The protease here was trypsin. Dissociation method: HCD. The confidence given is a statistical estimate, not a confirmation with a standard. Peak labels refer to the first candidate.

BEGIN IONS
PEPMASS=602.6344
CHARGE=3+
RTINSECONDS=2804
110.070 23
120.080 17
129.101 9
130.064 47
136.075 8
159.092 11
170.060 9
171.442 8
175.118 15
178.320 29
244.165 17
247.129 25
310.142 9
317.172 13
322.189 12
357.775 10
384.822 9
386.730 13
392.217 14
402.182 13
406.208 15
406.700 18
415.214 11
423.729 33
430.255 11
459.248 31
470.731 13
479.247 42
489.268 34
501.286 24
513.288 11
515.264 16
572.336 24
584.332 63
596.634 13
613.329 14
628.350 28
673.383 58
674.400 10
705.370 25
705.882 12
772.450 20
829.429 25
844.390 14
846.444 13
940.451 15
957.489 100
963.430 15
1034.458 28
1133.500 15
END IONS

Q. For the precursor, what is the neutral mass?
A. 1804.881 Da [(m/z − 1.00728) × 3].

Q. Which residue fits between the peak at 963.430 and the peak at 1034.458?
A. The gap comes to 71.028. The residue that fits is alanine (A), residue mass 71.037.

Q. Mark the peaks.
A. y5 (673.383) | y3 (459.248) | b11 (1034.458) | y13(2+) (705.370) | y4 (572.336) | immonium H (110.070) | y6 (772.450) | immonium F (120.080) | y1 (175.118) | b10 (963.430) | y11(2+) (613.329) | parent-H2O(3+) (596.634) | y6(2+) (386.730) | y2 (322.189) | b3 (310.142)

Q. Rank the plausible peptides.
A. [-17.0265]-QPTSPSHGSTAVTLHFR (very high, 99%)